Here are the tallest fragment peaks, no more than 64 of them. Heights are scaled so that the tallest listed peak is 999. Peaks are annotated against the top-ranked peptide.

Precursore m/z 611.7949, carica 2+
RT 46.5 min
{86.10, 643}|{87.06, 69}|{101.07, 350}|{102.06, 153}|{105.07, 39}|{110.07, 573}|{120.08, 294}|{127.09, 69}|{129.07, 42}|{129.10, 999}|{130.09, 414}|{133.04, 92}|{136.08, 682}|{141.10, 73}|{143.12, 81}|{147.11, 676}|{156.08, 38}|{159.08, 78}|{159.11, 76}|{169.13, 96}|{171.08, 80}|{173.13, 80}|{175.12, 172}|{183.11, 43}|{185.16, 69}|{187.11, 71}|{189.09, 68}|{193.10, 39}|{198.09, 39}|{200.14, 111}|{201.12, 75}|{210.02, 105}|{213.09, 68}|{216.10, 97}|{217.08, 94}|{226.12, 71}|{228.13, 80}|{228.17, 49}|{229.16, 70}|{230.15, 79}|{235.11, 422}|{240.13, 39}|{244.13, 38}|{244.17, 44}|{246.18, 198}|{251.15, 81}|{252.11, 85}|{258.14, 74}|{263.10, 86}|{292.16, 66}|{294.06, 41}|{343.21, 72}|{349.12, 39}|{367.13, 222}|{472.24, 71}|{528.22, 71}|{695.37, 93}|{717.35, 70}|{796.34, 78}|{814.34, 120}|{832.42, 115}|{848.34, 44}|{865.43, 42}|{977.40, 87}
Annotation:
y1 +K 147.11
y2 +V 246.18
y6 695.37
y7 +H 832.42
b2 +DF 263.10
b4 +QH 528.22
b7 +NTA 814.34
b8 +Y 977.40
y1-18 129.10
y1-17 130.09
y2-18 228.17
y2-17 229.16
y8-17^2 472.24
b7-18 796.34
a2 235.11
int(NT-18) 198.09
int(NT) 216.10
int(HN) 252.11
imm(N) 87.06
imm(Q) 101.07
imm(H) 110.07
imm(F) 120.08
imm(Y) 136.08
Call: DFQHNTAYVK - very high, 99%
Modifications: none | Formula: C55H79N15O17 | Theoretical neutral mass: 1221.5778 Da | Share of listed intensity explained: 61% | Bond coverage: 6 of 9 | Source protein: Titin isoform X1 (ttn.2, A0AC58GHF7) | Location: 25178-25187 | Species: Danio rerio | Order not fixed by the main ion series: D1-F2, N5-A7

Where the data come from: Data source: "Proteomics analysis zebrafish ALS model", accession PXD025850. The sample analysed here came from Danio rerio. Experimental condition: material: whole larvae; time: 6 days post fertilization. The protease here was trypsin. Spectra were acquired on Q Exactive.